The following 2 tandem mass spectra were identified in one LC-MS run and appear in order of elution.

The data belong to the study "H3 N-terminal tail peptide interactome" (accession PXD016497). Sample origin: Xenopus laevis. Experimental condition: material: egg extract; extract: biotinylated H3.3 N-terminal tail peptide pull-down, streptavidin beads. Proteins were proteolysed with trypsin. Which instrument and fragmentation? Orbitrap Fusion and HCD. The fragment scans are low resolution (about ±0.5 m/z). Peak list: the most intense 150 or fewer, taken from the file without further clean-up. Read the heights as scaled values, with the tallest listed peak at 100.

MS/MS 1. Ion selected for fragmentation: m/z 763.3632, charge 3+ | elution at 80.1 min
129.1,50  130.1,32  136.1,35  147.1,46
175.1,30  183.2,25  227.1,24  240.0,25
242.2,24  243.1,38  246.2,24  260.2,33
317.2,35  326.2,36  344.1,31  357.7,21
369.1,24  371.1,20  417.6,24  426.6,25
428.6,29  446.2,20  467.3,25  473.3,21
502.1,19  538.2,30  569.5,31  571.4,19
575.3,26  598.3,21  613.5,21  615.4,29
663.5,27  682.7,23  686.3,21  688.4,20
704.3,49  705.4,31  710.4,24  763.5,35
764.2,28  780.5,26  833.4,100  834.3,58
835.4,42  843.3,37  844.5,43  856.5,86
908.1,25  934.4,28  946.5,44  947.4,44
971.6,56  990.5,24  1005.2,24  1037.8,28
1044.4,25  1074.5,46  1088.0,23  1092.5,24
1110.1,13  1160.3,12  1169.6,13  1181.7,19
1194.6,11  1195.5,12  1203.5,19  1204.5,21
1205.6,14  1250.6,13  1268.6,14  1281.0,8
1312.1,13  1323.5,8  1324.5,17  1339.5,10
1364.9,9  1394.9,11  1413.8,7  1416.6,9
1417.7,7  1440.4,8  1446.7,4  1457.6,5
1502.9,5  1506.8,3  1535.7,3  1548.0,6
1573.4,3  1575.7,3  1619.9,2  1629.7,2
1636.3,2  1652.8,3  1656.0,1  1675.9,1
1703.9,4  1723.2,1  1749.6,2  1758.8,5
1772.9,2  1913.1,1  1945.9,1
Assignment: MQQNIVELEEQLEEEEAAR
Posterior probability: 99%
Ions assigned: 175.1 -> y1 +R; 246.2 -> y2 +A; 317.2 -> y3 +A; 446.2 -> y4 +E; 575.3 -> y5 +E; 704.3 -> y6 +E; 833.4 -> y7 +E; 946.5 -> y8 +L; 1074.5 -> y9 +Q; 538.2 -> y9^2; 1203.5 -> y10 +E; 260.2 -> b2 +MQ; 502.1 -> b4 +QN; 615.4 -> b5 +I; 357.7 -> b6^2 +V; 843.3 -> b7 +E; 686.3 -> y6-H2O; 242.2 -> b2-H2O; 243.1 -> b2-NH3; 371.1 -> b3-NH3; 598.3 -> b5-NH3; 834.3 -> y7 isotope

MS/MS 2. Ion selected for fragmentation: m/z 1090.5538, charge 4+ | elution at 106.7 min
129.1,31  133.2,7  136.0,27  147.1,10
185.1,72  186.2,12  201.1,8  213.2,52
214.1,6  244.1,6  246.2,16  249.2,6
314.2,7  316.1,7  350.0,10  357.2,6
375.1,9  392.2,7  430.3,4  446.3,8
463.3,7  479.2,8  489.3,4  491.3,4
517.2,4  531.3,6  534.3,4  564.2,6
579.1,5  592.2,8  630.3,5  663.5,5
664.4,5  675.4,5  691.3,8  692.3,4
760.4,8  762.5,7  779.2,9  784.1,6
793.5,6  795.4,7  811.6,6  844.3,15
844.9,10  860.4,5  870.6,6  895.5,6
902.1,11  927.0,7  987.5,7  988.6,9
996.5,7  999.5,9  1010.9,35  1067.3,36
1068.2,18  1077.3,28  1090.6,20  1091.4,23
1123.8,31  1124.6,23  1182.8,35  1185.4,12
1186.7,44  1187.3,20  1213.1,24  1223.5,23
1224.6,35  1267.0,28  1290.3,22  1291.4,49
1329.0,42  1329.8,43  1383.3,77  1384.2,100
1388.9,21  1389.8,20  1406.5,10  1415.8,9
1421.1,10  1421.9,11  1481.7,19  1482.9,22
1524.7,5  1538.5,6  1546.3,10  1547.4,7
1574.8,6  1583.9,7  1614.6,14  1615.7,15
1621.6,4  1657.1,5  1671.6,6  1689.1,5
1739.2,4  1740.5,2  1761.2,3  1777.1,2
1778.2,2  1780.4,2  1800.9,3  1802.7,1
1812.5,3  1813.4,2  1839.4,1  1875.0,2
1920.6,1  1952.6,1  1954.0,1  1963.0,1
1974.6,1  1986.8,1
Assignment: VLYDAEISQIHQSVTDTNVILSMDNSRNLDLDSIIAEVK
Posterior probability: 98%
Ions assigned: 147.1 -> y1 +K; 246.2 -> y2 +V; 375.1 -> y3 +E; 446.3 -> y4 +A; 987.5 -> y9; 1329.8 -> y12 +NLD; 844.3 -> y15^2 +NSR; 1067.3 -> y19^2; 1123.8 -> y20^2 +I; 1388.9 -> y25^2; 1481.7 -> y27^2 +SV; 988.6 -> y27^3; 1614.6 -> y29^2 +HQ; 1267.0 -> y34^3; 1290.3 -> y35^3 +A; 1383.3 -> y37^3 +YD; 1421.1 -> y38^3 +L; 213.2 -> b2 +VL; 491.3 -> b4 +YD; 691.3 -> b6 +AE; 1583.9 -> b14; 1800.9 -> b32^2; 129.1 -> y1-H2O; 357.2 -> y3-H2O; 185.1 -> a2; 463.3 -> a4; 534.3 -> a5; 1010.9 -> b27^3 or y18^2; 1329.0 -> y36^3 or b36^3; 136.0 -> immonium Y; 692.3 -> b6 isotope